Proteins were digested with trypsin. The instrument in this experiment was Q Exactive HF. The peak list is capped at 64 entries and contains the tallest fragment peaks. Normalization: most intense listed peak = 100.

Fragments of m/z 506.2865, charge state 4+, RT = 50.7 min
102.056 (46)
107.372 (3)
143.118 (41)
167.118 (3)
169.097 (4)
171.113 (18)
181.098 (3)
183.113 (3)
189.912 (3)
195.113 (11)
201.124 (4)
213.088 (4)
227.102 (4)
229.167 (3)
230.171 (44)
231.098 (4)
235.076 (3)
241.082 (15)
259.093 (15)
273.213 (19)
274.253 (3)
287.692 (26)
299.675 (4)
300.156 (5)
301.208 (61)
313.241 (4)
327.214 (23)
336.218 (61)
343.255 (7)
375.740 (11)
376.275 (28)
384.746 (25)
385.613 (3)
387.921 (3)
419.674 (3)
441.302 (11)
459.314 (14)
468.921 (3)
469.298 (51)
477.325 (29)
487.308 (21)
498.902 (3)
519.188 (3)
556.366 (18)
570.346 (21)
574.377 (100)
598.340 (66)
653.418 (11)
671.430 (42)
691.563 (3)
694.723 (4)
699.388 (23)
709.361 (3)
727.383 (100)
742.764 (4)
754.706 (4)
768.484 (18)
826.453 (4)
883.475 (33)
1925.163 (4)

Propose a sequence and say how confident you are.
1) (tmt)-APAEEVGIEEPPPTK(tmt) (confidence 99%)

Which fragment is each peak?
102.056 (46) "imm E"
107.372 (3) "n/a"
143.118 (41) "internal GI-28"
167.118 (3) "internal PP-28"
169.097 (4) "internal PA"
171.113 (18) "internal GI"
181.098 (3) "n/a"
183.113 (3) "n/a"
189.912 (3) "n/a"
195.113 (11) "internal PP"
201.124 (4) "n/a"
213.088 (4) "n/a"
227.102 (4) "internal EP"
229.167 (3) "n/a"
230.171 (44) "intact tag"
231.098 (4) "internal EE-28"
235.076 (3) "n/a"
241.082 (15) "internal EE-18"
259.093 (15) "internal EE"
273.213 (19) "a1"
274.253 (3) "n/a"
287.692 (26) "y3(2+)"
299.675 (4) "n/a"
300.156 (5) "internal GIE"
301.208 (61) "b1"
313.241 (4) "n/a"
327.214 (23) "y4-18(2+)"
336.218 (61) "y4(2+)"
343.255 (7) "n/a"
375.740 (11) "y5-18(2+)"
376.275 (28) "y1"
384.746 (25) "y5(2+)"
385.613 (3) "n/a"
387.921 (3) "n/a"
419.674 (3) "n/a"
441.302 (11) "a3"
459.314 (14) "y2-18"
468.921 (3) "n/a"
469.298 (51) "b3"
477.325 (29) "y2"
487.308 (21) "n/a"
498.902 (3) "n/a"
519.188 (3) "n/a"
556.366 (18) "y3-18"
570.346 (21) "a4"
574.377 (100) "y3"
598.340 (66) "b4"
653.418 (11) "y4-18"
671.430 (42) "y4"
691.563 (3) "n/a"
694.723 (4) "n/a"
699.388 (23) "a5"
709.361 (3) "n/a"
727.383 (100) "b5"
742.764 (4) "n/a"
754.706 (4) "n/a"
768.484 (18) "y5"
826.453 (4) "b6"
883.475 (33) "b7"
1925.163 (4) "n/a"

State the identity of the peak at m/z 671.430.
Ion: y4. m/z: 671.430. Corresponds to the last 4 residues (PPTK), charge 1+.

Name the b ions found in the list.
b1, b3, b4, b5, b6 and b7.